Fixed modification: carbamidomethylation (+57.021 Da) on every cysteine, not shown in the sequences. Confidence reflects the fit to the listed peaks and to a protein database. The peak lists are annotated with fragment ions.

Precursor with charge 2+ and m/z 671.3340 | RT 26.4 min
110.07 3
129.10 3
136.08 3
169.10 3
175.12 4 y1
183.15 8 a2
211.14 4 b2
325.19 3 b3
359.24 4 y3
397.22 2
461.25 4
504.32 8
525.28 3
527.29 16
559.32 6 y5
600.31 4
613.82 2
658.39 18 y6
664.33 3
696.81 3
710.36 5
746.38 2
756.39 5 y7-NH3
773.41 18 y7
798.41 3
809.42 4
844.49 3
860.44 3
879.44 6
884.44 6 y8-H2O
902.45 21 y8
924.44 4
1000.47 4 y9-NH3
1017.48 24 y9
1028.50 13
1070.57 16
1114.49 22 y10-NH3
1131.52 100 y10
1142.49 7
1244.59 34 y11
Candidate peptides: {"PLNDEDVAEALR": "almost certain"}
PTMs: none | Molecular formula: C56H92N16O22 | Calculated mass: 1340.6572 Da | Precursor mass error: -2.8 ppm | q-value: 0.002 | Precursor neutral mass: 1340.653 Da | Stretches of unproven order: A8-E9, A10-L11

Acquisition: Sample organism: Polytomella sp. SAG 198.80. Experimental condition: strain: SAG 198.80; material: cells; medium: HBP medium with butyrate (1 gC/L); time: exponential growth phase. Cleavage enzyme: trypsin. What were the spectra measured on? Q Exactive HF.